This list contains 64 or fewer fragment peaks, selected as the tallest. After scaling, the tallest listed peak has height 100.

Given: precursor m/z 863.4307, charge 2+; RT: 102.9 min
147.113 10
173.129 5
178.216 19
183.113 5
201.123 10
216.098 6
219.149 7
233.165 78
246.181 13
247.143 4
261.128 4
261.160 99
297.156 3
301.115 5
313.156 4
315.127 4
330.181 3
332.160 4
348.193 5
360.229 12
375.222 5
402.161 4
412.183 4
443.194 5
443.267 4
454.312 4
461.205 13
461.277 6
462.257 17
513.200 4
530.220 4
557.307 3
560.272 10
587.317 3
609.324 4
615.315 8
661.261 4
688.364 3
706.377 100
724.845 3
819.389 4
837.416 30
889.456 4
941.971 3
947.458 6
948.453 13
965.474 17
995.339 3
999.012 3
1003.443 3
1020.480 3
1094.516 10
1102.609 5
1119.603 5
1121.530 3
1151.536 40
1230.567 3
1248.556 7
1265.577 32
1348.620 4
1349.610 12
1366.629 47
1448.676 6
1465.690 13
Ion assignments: {"y1": 147.113, "y2": 246.181, "y3": 375.222, "y4": 462.257, "y5": 609.324, "y6": 706.377, "y7": 837.416, "y8": 965.474, "y9": 1094.516, "y10": 1151.536, "y11": 1265.577, "y12": 1366.629, "y13": 1465.690, "b2": 261.160, "b3": 360.229, "b4": 461.277, "b9": 1020.480, "y6-H2O": 688.364, "y8-H2O": 947.458, "y8-NH3": 948.453, "y11-NH3": 1248.556, "y12-H2O": 1348.620, "y12-NH3": 1349.610, "y13-NH3": 1448.676, "y13-NH3++": 724.845, "b4-H2O": 443.267, "b5-H2O": 557.307, "b6-NH3": 615.315, "b9-NH3": 1003.443, "a2": 233.165, "internal VT-CO": 173.129, "internal VT-H2O": 183.113, "internal VT": 201.123, "internal TN": 216.098, "internal FV-CO": 219.149, "internal FV": 247.143, "internal NGE": 301.115, "internal GEQ": 315.127, "internal FVT-H2O": 330.181, "internal PFS": 332.160, "internal FVT": 348.193, "internal TNGE": 402.161, "internal PFSE": 461.205, "internal PFSEV": 560.272}
Peptide call: LFVTNGEQMPFSEVK (very high)
PTMs: none
Error: +1.4 ppm
Matched intensity: 88%
Bond coverage: 13 of 14

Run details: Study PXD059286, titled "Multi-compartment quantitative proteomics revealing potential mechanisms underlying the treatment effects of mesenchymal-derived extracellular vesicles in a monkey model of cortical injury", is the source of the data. Taxon: Macaca mulatta. Conditions of this sample: material: depleted plasma; health: cortical injury of primary motor cortex; time: 14 days after injury (before second infusion). Proteolysis: trypsin. The spectra come from Orbitrap Fusion Lumos, and fragmentation was by HCD.